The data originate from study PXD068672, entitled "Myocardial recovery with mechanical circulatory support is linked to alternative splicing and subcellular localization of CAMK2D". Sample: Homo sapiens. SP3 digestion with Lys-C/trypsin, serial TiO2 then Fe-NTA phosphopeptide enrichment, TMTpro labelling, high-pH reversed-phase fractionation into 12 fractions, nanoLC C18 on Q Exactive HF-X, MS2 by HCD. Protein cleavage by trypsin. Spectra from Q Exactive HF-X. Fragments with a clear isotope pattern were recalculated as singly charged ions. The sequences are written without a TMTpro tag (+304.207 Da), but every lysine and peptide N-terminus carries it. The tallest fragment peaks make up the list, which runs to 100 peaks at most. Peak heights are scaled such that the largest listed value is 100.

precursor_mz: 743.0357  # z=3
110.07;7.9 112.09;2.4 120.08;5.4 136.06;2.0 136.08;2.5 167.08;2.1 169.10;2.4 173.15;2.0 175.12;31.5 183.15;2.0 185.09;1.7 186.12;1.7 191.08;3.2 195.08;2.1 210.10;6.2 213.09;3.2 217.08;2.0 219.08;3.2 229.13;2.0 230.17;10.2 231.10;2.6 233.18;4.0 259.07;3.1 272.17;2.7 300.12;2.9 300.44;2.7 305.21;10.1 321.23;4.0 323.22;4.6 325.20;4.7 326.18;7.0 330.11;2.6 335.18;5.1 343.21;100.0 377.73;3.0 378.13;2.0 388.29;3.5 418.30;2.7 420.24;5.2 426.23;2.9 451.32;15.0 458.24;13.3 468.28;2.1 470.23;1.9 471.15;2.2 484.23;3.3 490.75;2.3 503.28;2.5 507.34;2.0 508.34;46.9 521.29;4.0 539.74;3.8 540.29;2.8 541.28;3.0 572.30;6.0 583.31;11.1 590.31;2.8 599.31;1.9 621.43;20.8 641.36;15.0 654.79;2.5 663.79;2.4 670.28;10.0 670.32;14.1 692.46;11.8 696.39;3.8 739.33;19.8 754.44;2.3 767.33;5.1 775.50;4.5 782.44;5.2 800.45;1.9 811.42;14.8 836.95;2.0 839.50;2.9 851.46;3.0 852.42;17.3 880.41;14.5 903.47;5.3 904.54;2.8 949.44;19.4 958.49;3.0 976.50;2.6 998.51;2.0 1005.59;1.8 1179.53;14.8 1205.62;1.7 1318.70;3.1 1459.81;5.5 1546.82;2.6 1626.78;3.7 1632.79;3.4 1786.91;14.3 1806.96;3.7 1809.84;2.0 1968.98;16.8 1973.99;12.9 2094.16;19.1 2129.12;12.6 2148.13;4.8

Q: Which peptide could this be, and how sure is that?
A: YDLDFKS[Phospho]PDDPAR
Match confidence: very high, 99%
Close rivals: none in contention

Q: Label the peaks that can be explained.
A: imm(R-17) 112.09; imm(F) 120.08; imm(Y) 136.08; y1 175.12; y2-17 229.13; intact tag 305.21; y3-18 325.20; y3-17 326.18; y3 343.21; y4 458.24; b1 468.28; b2 583.31; y6 670.32; b3 696.39; y7-98 739.33; b4 811.42; y12^2+ 880.41; b5 958.49; y9-98 1318.70; b7-98 1459.81; y11-98 1546.82; y11-18 1626.78; b10-98 1786.91

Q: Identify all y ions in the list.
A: y1, y3, y4, y6 and y12.

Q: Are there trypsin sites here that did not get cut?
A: Yes, 1; the enzyme did not cut after K6.